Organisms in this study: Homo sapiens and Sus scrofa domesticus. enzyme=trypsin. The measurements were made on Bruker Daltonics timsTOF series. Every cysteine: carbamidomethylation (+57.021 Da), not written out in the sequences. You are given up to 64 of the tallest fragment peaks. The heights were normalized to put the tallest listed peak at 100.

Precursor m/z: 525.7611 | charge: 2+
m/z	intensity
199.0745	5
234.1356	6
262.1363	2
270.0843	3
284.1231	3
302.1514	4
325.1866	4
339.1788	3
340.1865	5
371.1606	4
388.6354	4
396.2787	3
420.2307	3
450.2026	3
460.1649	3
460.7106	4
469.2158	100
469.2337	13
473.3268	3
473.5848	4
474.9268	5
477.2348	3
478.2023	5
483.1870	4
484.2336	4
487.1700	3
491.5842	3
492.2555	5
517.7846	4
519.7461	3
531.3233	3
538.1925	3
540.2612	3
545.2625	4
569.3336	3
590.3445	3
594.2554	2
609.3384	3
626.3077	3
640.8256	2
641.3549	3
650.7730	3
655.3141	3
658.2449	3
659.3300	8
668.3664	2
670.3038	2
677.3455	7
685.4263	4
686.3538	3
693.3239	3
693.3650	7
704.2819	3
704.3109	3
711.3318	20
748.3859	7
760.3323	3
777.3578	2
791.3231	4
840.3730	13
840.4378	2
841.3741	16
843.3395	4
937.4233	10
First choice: IPEGESGFSK
Est. probability: 0.35
Neutral mass: 1049.508 Da
Ion assignments: internal PEG 284.1231, b3 340.1865, y9++ 469.2158, b7 670.3038, y7-H2O 693.3239, y7 711.3318, y8 840.3730, y9 937.4233